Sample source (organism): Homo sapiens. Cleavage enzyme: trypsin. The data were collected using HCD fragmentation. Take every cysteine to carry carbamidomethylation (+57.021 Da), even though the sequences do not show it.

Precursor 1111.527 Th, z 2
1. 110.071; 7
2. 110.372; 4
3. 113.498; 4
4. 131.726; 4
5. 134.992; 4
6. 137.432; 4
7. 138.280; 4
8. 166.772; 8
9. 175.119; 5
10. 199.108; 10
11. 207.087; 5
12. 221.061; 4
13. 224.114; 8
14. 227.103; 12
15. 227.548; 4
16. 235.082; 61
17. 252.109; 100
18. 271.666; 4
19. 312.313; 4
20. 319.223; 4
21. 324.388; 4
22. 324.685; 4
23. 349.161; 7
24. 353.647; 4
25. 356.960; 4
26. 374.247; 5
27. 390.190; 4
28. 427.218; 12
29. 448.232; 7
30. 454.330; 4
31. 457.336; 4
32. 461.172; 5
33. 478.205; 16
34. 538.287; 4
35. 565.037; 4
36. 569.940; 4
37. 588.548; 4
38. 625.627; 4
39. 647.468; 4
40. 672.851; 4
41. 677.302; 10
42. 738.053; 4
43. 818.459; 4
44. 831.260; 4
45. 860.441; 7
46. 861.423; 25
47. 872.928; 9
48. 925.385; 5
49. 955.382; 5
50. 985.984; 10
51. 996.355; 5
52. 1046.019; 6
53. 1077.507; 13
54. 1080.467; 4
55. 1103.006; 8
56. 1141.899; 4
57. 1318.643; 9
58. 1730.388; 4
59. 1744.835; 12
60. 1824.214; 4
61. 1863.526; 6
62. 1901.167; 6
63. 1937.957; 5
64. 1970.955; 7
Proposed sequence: NHPEPTLDQLTDALGGN(+0.98)LCR (fairly high)
Modified residues: deamidation on N17
Bonds covered: 9 of 19
Protein match: Aldehyde oxidase (AOX1, Q06278)
Location: 131-150
Organism: Homo sapiens
Precursor neutral mass: 2221.039 Da
Stretches of unproven order: N1-H2, P5-D8, Q9-L10, T11-D12, A13-L14, G15-N17, L18-C19
Fragment annotation: 110.071 (H immonium) | 175.119 (y1) | 199.108 (internal PT) | 224.114 (a2) | 227.103 (internal PE) | 235.082 (b2-NH3) | 252.109 (b2) | 349.161 (b3) | 427.218 (internal PTLD) | 448.232 (y3) | 461.172 (b4-NH3) | 478.205 (b4) | 538.287 (internal PEPTL) | 677.302 (y6) | 861.423 (y8) | 872.928 (y16 2+) | 985.984 (y18 2+) | 1077.507 (y10) | 1103.006 (prec-NH3 2+) | 1318.643 (y12) | 1744.835 (y16) | 1970.955 (y18)